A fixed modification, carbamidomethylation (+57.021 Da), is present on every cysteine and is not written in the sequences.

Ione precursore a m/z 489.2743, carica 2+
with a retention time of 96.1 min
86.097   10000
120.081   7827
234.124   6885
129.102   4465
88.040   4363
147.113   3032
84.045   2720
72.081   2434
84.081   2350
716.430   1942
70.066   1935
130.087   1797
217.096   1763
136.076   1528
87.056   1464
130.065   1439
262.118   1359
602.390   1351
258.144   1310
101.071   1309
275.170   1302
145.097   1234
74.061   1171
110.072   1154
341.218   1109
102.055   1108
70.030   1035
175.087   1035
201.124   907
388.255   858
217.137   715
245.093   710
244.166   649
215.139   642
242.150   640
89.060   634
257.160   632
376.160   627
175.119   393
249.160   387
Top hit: NFNLTIQK [0.99]
Elemental formula: C44H72N12O13
Precursor error: -0.1 ppm
Bonds covered: 5 of 7
Observed mass: 976.534 Da
Labelled peaks:
| m/z | ion |
|---|---|
| 147.113 | y1 |
| 275.170 | y2 |
| 388.255 | y3 |
| 602.390 | y5 |
| 716.430 | y6 |
| 262.118 | b2 |
| 376.160 | b3 |
| 129.102 | y1-H2O |
| 130.087 | y1-NH3 |
| 257.160 | y2-H2O |
| 258.144 | y2-NH3 |
| 245.093 | b2-NH3 |
| 87.056 | a1 |
| 234.124 | a2 |
| 215.139 | int(LT) |
| 242.150 | int(IQ) |
| 74.061 | imm. T |
| 84.045 | imm. Q-NH3 |
| 84.081 | imm. K-NH3 |
| 86.097 | imm. L/I |
| 101.071 | imm. Q |
| 120.081 | imm. F |

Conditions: The protease used was trypsin.